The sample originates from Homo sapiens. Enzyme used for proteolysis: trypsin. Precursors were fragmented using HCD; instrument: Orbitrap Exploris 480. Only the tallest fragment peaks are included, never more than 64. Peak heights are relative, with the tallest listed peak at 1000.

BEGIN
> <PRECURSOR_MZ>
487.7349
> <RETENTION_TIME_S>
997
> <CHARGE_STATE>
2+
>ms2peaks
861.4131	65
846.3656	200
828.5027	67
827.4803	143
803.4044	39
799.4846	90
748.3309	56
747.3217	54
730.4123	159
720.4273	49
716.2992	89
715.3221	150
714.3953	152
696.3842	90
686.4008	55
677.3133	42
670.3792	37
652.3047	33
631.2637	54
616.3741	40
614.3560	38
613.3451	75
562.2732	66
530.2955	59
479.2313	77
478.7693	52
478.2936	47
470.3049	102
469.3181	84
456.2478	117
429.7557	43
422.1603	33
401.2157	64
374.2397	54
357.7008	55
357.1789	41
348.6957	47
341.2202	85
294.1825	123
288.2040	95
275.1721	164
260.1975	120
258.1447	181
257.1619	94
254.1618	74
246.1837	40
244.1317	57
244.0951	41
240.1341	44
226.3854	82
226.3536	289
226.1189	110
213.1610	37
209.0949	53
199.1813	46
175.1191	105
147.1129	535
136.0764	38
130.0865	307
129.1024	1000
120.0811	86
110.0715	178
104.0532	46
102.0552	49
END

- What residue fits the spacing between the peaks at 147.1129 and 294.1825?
  It works out to 147.0696, which fits phenylalanine (F) (residue mass 147.0684).

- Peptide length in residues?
  Residue count: 7.

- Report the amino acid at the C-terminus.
  It is lysine (K).

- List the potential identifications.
  KMYEEFK (confidence 98%)

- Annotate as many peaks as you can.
  102.0552 immonium E, 104.0532 immonium M, 120.0811 immonium F, 129.1024 y1-18, 130.0865 y1-17, 136.0764 immonium Y, 147.1129 y1, 294.1825 y2, 479.2313 p-17^2, 715.3221 y5, 846.3656 y6

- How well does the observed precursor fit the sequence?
  The error is -2.7 ppm, given a calculated m/z of 487.7362.

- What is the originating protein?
  La-related protein 1 (LARP1, Q6PKG0), residues 930 to 936.

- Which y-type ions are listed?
  y1, y2, y5 and y6.

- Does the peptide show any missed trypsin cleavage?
  1 skipped, after K1.